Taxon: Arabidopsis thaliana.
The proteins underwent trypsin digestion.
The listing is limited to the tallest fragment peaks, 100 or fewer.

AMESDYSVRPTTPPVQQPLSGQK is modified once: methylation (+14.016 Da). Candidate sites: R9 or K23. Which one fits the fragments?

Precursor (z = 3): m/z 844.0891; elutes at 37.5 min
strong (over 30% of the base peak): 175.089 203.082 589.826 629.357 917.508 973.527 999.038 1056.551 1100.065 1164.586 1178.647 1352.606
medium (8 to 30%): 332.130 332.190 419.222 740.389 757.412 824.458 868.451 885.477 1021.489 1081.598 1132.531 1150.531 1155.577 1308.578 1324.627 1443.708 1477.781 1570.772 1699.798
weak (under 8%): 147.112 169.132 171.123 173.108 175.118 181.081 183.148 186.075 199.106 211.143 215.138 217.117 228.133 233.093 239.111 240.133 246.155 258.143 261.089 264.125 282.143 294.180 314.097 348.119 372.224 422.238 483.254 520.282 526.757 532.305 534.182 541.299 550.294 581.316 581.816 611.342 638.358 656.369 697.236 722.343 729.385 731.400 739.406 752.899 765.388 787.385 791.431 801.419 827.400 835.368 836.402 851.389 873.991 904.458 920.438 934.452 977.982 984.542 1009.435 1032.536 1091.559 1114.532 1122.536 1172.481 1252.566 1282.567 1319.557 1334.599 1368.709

Modification site R9, peptide AMESDYSVR[Methyl]PTTPPVQQPLSGQK. Localization to R9 is in line with y11++ at 589.826, y6 at 629.357 and b12 at 1352.606; localization to K23 is not.

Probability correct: 0.85
Annotation:
- 147.112: y1
- 175.089: a2
- 183.148: internal PL-CO
- 199.106: internal PT
- 203.082: b2
- 211.143: internal PL
- 228.133: internal VQ
- 233.093: internal ME-CO
- 258.143: y2-NH3
- 261.089: internal ME
- 294.180: internal PPV
- 332.130: b3
- 332.190: y3
- 348.119: internal MES
- 419.222: y4
- 422.238: internal PPVQ
- 483.254: internal PLSGQ
- 520.282: internal YSVR[Methyl]
- 532.305: y5
- 534.182: b5
- 541.299: y10++
- 550.294: internal PPVQQ
- 581.316: y11-NH3++
- 581.816: y11-NH3++ isotope
- 589.826: y11++
- 611.342: y6-H2O
- 629.357: y6
- 739.406: y14++
- 740.389: y7-NH3
- 757.412: y7
- 824.458: y15++
- 868.451: y8-NH3
- 873.991: y16++
- 885.477: y8
- 917.508: y17++
- 984.542: y9
- 999.038: y18++
- 1056.551: y19++
- 1081.598: y10
- 1091.559: y20-NH3++
- 1100.065: y20++
- 1155.577: y21-H2O++
- 1164.586: y21++
- 1178.647: y11
- 1334.599: b12-H2O
- 1352.606: b12
- 1477.781: y14